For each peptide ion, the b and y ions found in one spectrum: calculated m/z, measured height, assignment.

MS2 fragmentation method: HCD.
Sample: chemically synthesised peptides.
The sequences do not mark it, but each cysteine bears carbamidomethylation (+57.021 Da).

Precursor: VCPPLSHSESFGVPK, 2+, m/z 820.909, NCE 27
<peaks>
#1 244.166[180] y2
#2 260.106[100] b2
#3 400.255[10] y4
#4 634.356[10] y6
#5 642.833[10] y12^2
#6 691.359[999] y13^2
#7 771.375[50] y14^2
#8 987.489[10] y9
#9 1074.521[20] y10
#10 1284.658[50] y12
#11 1298.583[10] b12
#12 1381.711[140] y13
#13 1397.652[70] b13
</peaks>

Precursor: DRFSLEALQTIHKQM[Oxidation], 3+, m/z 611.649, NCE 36
<peaks>
#1 166.053[330] y1
#2 272.135[70] b2
#3 280.136[340] y4^2
#4 294.112[200] y2
#5 310.164[20] b5^2
#6 336.679[120] y5^2
#7 374.685[190] b6^2
#8 387.202[140] y6^2
#9 410.203[240] b7^2
#10 419.204[20] b3
#11 422.207[539] y3
#12 451.232[70] y7^2
#13 466.745[80] b8^2
#14 506.236[160] b4
#15 507.774[60] y8^2
#16 530.775[20] b9^2
#17 559.266[669] y4
#18 581.299[50] b10^2
#19 607.814[10] y10^2
#20 619.320[340] b5
#21 672.350[170] y5
#22 706.370[30] b12^2
#23 748.362[729] b6
#24 770.418[90] b13^2
#25 773.397[290] y6
#26 819.400[999] b7
#27 834.447[60] b14^2
#28 901.456[90] y7
#29 932.484[350] b8
#30 1014.540[20] y8
#31 1060.542[60] b9
#32 1161.590[30] b10
</peaks>

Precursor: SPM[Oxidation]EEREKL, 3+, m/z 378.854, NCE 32
<peaks>
#1 132.102[471] y1
#2 185.092[485] b2
#3 260.197[157] y2
#4 273.174[57] y4^2
#5 337.695[228] y5^2
#6 402.217[385] y6^2
#7 475.734[385] y7^2
#8 524.261[414] y8^2
#9 545.341[243] y4
#10 674.383[685] y5
#11 803.426[999] y6
#12 950.461[371] y7
</peaks>

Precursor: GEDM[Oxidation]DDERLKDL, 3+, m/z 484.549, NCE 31
<peaks>
#1 132.102[220] y1
#2 187.071[490] b2
#3 247.129[170] y2
#4 302.098[80] b3
#5 322.708[20] y5^2
#6 375.224[70] y3
#7 387.229[539] y6^2
#8 444.743[130] y7^2
#9 488.308[30] y4
#10 502.256[260] y8^2
#11 575.774[280] y9^2
#12 633.288[999] y10^2
#13 644.409[60] y5
#14 773.452[80] y6
#15 888.479[60] y7
#16 1003.505[180] y8
</peaks>